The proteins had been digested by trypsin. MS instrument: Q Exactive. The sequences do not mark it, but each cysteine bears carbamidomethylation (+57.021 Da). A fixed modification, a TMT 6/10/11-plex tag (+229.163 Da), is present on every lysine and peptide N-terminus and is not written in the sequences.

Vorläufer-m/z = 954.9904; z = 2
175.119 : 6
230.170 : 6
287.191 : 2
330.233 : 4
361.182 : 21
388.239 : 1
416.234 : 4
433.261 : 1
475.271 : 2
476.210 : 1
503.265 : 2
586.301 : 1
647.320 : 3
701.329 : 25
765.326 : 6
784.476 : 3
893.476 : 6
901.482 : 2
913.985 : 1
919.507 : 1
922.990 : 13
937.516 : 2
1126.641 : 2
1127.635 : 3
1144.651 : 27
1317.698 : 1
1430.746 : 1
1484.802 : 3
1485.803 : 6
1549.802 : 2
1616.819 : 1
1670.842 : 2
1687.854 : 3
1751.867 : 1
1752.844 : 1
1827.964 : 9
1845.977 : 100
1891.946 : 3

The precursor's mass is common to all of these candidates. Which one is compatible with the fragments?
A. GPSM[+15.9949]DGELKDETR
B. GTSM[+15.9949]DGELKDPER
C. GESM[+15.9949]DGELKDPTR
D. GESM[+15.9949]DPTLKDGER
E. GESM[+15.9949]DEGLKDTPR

It's D: GESM[+15.9949]DPTLKDGER.

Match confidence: high
Labelled peaks: 175.119 -> y1, 230.170 -> whole tag, 287.191 -> b1, 361.182 -> y3, 388.239 -> a2, 416.234 -> b2, 475.271 -> a3, 476.210 -> y4, 503.265 -> b3, 586.301 -> b4-CH4SO, 701.329 -> b5-CH4SO, 765.326 -> b5, 784.476 -> int. PTLKD, 922.990 -> parent-CH4SO^2, 1126.641 -> y8-H2O, 1144.651 -> y8, 1484.802 -> b10-CH4SO, 1485.803 -> b10-CH4SO isotope